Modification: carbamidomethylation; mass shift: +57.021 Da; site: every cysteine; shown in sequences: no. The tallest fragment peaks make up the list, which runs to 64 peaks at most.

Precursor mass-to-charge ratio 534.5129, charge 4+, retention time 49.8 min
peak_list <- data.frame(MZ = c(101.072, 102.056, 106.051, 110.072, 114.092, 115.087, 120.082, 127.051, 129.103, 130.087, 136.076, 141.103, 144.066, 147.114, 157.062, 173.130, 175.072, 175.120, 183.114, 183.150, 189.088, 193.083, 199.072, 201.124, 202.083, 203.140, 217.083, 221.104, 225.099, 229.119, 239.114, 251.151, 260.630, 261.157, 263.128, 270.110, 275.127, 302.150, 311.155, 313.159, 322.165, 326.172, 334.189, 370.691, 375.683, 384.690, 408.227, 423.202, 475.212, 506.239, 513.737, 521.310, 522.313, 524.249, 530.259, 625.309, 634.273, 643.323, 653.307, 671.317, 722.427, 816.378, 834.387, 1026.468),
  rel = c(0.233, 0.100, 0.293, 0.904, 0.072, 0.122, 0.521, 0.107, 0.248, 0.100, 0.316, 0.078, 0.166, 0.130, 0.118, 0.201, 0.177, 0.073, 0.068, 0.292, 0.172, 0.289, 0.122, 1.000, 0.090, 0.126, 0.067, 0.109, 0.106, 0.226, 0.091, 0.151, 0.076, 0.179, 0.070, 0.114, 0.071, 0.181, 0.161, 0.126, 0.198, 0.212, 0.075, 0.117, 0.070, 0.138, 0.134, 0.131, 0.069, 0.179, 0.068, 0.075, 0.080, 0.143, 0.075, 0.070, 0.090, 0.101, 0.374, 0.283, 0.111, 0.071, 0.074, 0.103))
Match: GDIHTFPLDLSNSAHHSLSS
Posterior probability: 90%
Modified residues: none
Molecular formula: C92H139N27O32
Theoretical neutral mass: 2134.0079 Da
Error: +6.8 ppm
Bond coverage: 8 of 19
Species: Equus caballus
Observed mass: 2134.022 Da
Peptide ends: one end was not made by the enzyme
Explained peaks: 110.072 is Imm-H, 120.082 is Imm-F, 653.307 is b6-H2O, 106.051 is y1, 193.083 is y2, 671.317 is b6, 326.172 is internal PLD, 506.239 is b5-H2O, 175.072 is y2-H2O, 524.249 is b5, 384.690 is b7++, 423.202 is b4, 1026.468 is y10, 643.323 is a6, 530.259 is y5, 375.683 is b7-H2O++, 513.737 is y10++

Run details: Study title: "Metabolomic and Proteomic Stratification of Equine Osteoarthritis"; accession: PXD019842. Organism: Equus caballus. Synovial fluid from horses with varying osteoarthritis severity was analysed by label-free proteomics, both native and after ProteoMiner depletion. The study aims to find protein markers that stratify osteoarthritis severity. Recorded for this sample: material: synovial fluid; extract: ProteoMiner depleted. Proteins were proteolysed with trypsin. Spectra were acquired on Q Exactive.